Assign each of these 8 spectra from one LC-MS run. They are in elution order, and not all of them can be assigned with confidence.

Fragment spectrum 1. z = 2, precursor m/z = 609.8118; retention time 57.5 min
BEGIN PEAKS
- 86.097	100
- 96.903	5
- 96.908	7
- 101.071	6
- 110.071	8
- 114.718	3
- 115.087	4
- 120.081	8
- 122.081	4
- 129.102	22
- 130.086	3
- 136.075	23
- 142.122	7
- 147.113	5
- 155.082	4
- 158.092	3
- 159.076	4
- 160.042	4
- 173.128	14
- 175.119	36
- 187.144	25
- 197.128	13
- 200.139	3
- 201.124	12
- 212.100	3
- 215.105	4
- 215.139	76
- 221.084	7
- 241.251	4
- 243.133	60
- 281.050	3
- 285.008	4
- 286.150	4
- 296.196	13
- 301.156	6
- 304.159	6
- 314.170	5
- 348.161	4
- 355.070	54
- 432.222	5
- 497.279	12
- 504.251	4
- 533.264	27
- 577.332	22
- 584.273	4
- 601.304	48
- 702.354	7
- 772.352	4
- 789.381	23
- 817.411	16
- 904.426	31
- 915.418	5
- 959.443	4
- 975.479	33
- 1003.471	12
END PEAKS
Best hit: IEASGNITQER as its M+1 isotope
Reliability: 99%
Peaks accounted for: imm(L/I) (86.097) | imm(Q) (101.071) | y1-NH3 (158.092) | int(AS) (159.076) | y1 (175.119) | a2 (215.139) | b2 (243.133) | y2-H2O (286.150) | y2 (304.159) | b3 (314.170) | y3 (432.222) | y4 (533.264) | y7 (817.411) | y9 (975.479)

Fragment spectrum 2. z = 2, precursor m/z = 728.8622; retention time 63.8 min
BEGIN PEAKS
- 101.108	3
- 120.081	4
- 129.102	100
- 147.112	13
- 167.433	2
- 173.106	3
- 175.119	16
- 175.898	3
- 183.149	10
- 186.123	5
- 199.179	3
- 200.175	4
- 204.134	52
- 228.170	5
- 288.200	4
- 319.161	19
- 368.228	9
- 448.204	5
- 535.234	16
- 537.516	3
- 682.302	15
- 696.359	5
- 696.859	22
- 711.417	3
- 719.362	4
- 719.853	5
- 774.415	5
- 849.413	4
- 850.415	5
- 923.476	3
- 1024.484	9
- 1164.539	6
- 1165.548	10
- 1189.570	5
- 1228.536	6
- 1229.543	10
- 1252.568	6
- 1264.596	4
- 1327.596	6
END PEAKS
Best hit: KVGM[Oxidation]TQIFSEDGK as its M+1 isotope
Reliability: 99%
Peaks accounted for: a1 (101.108) | imm(F) (120.081) | y1-H2O (129.102) | y1 (147.112) | y2-H2O (186.123) | a2 (200.175) | y2 (204.134) | b2 (228.170) | y3 (319.161) | b4-CH4SO (368.228) | y4 (448.204) | y5 (535.234) | y6 (682.302) | precursor-CH4SO(2+) (696.359) | precursor-CH4SO(2+) iso1 (696.859) | precursor-NH3(2+) (719.853) | b7 (774.415) | y9 (1024.484) | y11 (1228.536) | y11 iso1 (1229.543)

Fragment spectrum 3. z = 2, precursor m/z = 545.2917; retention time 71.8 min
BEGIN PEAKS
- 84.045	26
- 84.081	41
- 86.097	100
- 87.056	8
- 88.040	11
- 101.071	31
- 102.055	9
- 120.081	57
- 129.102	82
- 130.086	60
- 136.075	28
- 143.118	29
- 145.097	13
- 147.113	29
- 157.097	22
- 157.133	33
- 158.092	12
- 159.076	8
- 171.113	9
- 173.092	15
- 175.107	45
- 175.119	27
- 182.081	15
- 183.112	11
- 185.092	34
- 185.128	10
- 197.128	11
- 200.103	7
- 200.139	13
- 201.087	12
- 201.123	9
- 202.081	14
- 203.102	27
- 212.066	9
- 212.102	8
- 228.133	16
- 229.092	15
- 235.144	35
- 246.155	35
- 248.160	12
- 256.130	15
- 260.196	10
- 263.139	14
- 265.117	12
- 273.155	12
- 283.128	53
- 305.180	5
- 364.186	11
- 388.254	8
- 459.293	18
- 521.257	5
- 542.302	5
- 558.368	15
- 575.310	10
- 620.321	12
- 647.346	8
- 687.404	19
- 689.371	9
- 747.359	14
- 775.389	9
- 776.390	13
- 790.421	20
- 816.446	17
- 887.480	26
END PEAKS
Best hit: GKREDNIEK as its M+1 isotope
Reliability: 35%
Alternative assignments: none of these (65%)
Peaks accounted for: imm(E-H2O) (84.045) | imm(K-NH3) (84.081) | imm(L/I) (86.097) | imm(N) (87.056) | imm(D) (88.040) | imm(E) (102.055) | y1-H2O (129.102) | y1-NH3 (130.086) | y1 (147.113) | y6 (747.359)

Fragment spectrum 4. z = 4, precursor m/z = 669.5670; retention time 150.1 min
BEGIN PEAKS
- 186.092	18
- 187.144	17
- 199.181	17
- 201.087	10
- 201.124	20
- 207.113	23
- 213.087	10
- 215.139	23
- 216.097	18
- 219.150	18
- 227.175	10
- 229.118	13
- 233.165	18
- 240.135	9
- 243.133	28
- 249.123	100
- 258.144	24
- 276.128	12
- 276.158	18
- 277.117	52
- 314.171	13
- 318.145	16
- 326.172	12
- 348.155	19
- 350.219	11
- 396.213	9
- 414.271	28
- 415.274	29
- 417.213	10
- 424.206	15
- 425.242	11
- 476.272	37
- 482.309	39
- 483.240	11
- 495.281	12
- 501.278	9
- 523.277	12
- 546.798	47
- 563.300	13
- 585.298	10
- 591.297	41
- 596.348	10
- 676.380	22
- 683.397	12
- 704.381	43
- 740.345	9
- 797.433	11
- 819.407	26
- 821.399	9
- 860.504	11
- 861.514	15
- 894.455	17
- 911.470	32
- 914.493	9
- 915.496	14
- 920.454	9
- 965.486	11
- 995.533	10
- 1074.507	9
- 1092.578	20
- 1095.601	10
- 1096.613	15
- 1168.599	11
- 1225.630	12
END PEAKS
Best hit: FEAYGWHVIHVEN[Deamidated]GNTDLDSIEK as its M+1 isotope
Reliability: 75%
Alternative assignments: FEAYGWHVIHVENGN[Deamidated]TDLDSIEK as its M+1 isotope (10%)
Peaks accounted for for the first candidate: a2 (249.123) | y2-H2O (258.144) | y2 (276.158) | b2 (277.117) | b3 (348.155) | int(HVI) (350.219) | y4 (476.272) | y5 (591.297) | y6 (704.381) | y7 (819.407) | y8 (920.454)

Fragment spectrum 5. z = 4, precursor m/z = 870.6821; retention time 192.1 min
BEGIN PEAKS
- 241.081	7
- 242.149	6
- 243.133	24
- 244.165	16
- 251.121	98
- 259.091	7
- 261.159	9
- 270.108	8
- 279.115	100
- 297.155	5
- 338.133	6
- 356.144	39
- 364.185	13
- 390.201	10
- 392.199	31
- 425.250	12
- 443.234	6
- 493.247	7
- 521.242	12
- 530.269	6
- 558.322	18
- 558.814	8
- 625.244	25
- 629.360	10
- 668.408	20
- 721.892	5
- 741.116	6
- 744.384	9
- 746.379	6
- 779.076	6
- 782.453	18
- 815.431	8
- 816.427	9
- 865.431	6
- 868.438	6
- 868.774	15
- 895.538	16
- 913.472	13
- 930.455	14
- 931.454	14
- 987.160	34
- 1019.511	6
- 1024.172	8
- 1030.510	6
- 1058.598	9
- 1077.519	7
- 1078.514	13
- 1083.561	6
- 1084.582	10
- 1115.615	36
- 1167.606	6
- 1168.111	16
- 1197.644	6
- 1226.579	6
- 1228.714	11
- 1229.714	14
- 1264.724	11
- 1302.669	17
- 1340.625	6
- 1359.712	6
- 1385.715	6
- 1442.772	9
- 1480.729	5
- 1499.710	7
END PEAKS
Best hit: MFIEPEEPGDPFKVSDAETMLGYINPQAKPK as its M+1 isotope
Reliability: 90%
Peaks accounted for: int(EE-H2O) (241.081) | int(IE) (243.133) | y2 (244.165) | a2 (251.121) | int(EE) (259.091) | int(FI) (261.159) | int(PGD) (270.108) | b2 (279.115) | int(PQA) (297.155) | int(EPE-H2O) (338.133) | int(EPE) (356.144) | int(FIE) (390.201) | b3 (392.199) | int(PQAK) (425.250) | a4 (493.247) | b4 (521.242) | y10(2+) (558.322) | int(PEEPGD) (625.244) | y6 (668.408) | y13-H2O(2+) (721.892) | y20(3+) (746.379) | y7 (782.453) | y24(3+) (868.438) | y24(3+) iso1 (868.774) | y8 (895.538) | y9 (1058.598) | y10 (1115.615) | y21(2+) (1167.606) | y21(2+) iso1 (1168.111) | y11 (1228.714) | y11 iso1 (1229.714) | b24-NH3(2+) (1340.625) | y13-H2O (1442.772)

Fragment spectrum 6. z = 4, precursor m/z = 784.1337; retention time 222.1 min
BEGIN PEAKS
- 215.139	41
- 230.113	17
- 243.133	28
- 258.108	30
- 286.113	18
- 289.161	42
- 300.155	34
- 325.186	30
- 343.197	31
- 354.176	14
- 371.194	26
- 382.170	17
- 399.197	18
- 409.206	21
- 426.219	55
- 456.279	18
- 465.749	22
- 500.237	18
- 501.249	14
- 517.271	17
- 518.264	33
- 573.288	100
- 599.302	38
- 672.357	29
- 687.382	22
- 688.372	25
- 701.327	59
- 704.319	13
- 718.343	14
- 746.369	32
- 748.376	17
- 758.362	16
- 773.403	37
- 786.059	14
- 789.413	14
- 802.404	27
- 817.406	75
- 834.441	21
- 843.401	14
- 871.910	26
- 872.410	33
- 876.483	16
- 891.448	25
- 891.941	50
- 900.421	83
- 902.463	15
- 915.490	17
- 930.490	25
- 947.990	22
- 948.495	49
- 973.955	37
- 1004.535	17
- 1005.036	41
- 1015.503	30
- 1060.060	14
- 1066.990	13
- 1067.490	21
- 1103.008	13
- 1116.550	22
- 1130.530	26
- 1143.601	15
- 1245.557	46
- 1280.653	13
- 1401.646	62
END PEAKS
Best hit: not identified

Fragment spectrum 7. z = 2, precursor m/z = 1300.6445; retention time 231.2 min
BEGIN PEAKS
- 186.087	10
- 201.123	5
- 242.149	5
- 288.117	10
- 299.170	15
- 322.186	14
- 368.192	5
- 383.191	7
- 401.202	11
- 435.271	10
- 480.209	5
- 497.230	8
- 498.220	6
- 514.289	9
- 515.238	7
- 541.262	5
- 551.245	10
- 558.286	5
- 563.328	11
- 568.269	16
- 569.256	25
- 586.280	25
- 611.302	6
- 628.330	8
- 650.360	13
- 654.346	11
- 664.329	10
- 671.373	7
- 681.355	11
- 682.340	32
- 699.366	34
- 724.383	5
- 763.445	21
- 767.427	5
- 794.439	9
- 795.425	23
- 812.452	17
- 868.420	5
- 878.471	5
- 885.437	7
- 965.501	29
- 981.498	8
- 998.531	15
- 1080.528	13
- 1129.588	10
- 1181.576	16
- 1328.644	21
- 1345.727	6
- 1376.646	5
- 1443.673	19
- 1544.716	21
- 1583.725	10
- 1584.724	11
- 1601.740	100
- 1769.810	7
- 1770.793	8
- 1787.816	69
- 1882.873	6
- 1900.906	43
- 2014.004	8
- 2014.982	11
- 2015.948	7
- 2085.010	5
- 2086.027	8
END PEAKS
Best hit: ANLSEAILWGTDFTDSDLSGALFR as its M+1 isotope
Reliability: 98%
Peaks accounted for: b2 (186.087) | int(LS) (201.123) | int(GAL) (242.149) | int(SEA) (288.117) | b3 (299.170) | y2 (322.186) | b4-H2O (368.192) | int(LSEA) (401.202) | y3 (435.271) | b5-H2O (497.230) | b5-NH3 (498.220) | a6 (558.286) | y5 (563.328) | b6-H2O (568.269) | b6-NH3 (569.256) | b6 (586.280) | y6 (650.360) | a7 (671.373) | b7-H2O (681.355) | b7-NH3 (682.340) | b7 (699.366) | y7 (763.445) | b8-H2O (794.439) | b8-NH3 (795.425) | b8 (812.452) | y8 (878.471) | y9 (965.501) | b9-NH3 (981.498) | b9 (998.531) | y10 (1080.528) | y11 (1181.576) | y12 (1328.644) | y13 (1443.673) | y14 (1544.716) | y15-H2O (1583.725) | y15-NH3 (1584.724) | y15 (1601.740) | y16-H2O (1769.810) | y16-NH3 (1770.793) | y16 (1787.816) | y17 (1900.906) | y19 (2085.010) | y19 iso1 (2086.027)

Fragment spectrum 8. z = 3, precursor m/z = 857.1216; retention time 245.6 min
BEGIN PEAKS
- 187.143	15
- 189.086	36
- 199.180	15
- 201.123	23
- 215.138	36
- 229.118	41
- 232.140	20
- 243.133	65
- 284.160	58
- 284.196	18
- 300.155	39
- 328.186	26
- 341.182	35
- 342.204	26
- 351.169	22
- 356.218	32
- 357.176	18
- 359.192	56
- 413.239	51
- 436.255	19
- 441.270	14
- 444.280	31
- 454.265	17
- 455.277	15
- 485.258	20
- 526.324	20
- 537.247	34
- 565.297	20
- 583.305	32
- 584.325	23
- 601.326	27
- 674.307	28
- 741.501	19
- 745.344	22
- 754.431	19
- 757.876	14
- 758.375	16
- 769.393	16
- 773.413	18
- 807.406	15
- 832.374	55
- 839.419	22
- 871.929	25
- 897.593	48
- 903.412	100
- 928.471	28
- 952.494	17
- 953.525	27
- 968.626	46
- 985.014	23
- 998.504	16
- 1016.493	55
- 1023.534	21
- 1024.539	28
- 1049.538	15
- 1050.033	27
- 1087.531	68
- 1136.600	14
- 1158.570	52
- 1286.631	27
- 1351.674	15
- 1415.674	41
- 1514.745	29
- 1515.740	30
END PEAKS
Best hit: STLGLEIIEVVEQAAIASAHWM[Oxidation]GK
Reliability: 99%
Peaks accounted for: int(TL-CO) (187.143) | b2 (189.086) | int(EV-CO) (201.123) | int(TL) (215.138) | int(EV) (229.118) | int(LE) (243.133) | b3-H2O (284.160) | int(LGL) (284.196) | int(GLE) (300.155) | int(EVV) (328.186) | b4-H2O (341.182) | int(IEV) (342.204) | y3 (351.169) | int(LEI) (356.218) | int(VEQ) (357.176) | b4 (359.192) | int(LGLE) (413.239) | int(IEVV) (441.270) | b5-H2O (454.265) | int(EIIE) (485.258) | y4 (537.247) | b6-H2O (583.305) | y5 (674.307) | y6 (745.344) | y14(2+) (757.876) | y14(2+) iso1 (758.375) | y15(2+) (807.406) | y7 (832.374) | y8-CH4SO (839.419) | y16(2+) (871.929) | y8 (903.412) | y17(2+) (928.471) | y9-CH4SO (952.494) | y18(2+) (985.014) | y9 (1016.493) | y10-CH4SO (1023.534) | y19(2+) (1049.538) | y19(2+) iso1 (1050.033) | y10 (1087.531) | y11 (1158.570) | y12 (1286.631) | y13-CH4SO (1351.674) | y13 (1415.674) | y14 (1514.745) | y14 iso1 (1515.740)

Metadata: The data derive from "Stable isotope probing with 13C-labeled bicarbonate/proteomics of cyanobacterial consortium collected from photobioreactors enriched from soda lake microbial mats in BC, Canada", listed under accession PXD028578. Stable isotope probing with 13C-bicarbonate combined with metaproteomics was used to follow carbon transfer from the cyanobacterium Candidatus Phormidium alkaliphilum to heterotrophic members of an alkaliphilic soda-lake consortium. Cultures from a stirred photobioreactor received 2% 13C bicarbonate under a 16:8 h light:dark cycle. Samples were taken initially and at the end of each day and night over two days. Sample details: organism: cyanobacterial consortium (Candidatus Phormidium alkaliphilum with heterotrophic bacteria); material: cell pellet; treatment: 13C-bicarbonate (2% 13C); setting: stirred photobioreactor, 16:8 h light:dark. Enzyme: trypsin. For these measurements the instrument was Q Exactive and fragmentation was done by HCD.